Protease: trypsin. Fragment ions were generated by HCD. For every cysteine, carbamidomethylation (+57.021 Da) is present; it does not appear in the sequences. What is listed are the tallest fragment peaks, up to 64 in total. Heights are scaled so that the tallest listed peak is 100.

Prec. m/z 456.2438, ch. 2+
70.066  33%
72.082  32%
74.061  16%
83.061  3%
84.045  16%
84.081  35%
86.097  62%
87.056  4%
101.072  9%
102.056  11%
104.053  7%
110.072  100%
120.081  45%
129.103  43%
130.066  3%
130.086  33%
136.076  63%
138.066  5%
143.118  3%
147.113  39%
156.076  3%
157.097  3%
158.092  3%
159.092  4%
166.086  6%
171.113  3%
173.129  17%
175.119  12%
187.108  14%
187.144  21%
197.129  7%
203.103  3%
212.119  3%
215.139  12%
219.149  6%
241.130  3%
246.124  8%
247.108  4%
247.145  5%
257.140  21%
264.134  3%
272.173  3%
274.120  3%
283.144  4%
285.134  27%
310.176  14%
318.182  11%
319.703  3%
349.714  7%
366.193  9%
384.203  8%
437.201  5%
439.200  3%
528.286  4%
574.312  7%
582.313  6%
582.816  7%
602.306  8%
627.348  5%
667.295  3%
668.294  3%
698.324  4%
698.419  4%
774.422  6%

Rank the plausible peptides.
HFVAFYK (prob. 0.99)

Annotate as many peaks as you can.
| m/z | ion |
|---|---|
| 110.072 | immonium H |
| 136.076 | immonium Y |
| 120.081 | immonium F |
| 129.103 | y(1)-H2O |
| 147.113 | y(1) |
| 84.081 | immonium K-NH3 |
| 130.086 | y(1)-NH3 |
| 72.082 | immonium V |
| 285.134 | b(2) |
| 257.140 | a(2) |
| 310.176 | y(2) |
| 318.182 | int. FVA |
| 366.193 | b(3)-H2O |
| 602.306 | b(5) |
| 384.203 | b(3) |
| 574.312 | a(5) |
| 219.149 | int. FV-CO |
| 774.422 | y(6) |
| 247.145 | int. FV |
| 627.348 | y(5) |
| 528.286 | y(4) |
| 171.113 | int. VA |
| 143.118 | int. VA-CO |

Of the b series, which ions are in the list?
b2, b3 and b5.

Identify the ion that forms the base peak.
m/z: 110.072 | Ion: immonium H | Description: the immonium ion of histidine

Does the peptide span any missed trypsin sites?
No missed sites.